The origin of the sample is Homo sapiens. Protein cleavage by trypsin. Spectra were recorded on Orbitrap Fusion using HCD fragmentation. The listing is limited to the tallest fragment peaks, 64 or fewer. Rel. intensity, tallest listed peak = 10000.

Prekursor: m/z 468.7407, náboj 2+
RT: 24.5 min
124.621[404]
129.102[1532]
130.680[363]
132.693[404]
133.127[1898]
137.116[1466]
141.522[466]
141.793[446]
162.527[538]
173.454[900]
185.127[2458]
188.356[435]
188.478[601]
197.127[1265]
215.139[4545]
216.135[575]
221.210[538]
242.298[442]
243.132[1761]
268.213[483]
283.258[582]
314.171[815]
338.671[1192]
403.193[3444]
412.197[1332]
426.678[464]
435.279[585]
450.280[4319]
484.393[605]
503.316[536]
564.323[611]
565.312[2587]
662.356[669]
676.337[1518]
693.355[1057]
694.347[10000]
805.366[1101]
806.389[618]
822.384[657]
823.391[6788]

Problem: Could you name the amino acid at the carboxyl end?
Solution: R (arginine).

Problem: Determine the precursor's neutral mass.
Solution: 935.467 Da, obtained as 2 × (m/z − 1.00728).

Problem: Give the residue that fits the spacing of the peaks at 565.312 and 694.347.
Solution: With a residue mass of 129.043, glutamate (E) matches the gap of 129.035.

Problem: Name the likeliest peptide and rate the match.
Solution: LEEDK[Label:13C(6)15N(2)]ER[Label:13C(6)15N(4)]
Certainty: 99%

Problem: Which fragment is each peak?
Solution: y5 694.347, y6 823.391, a2 215.139, y3 450.280, y6-H2O++ 403.193, y4 565.312, y1 185.127, b2 243.132, y5-H2O 676.337, y6++ 412.197, y5-H2O++ 338.671, y2 314.171

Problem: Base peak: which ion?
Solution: The ion y5 accounts for m/z 694.347: the last 5 residues (EDKER), charge 1+.

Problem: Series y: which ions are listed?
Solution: y1, y2, y3, y4, y5 and y6.

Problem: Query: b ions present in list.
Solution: b2.

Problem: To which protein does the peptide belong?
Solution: Ensconsin (MAP7, Q14244), residues 132 to 138.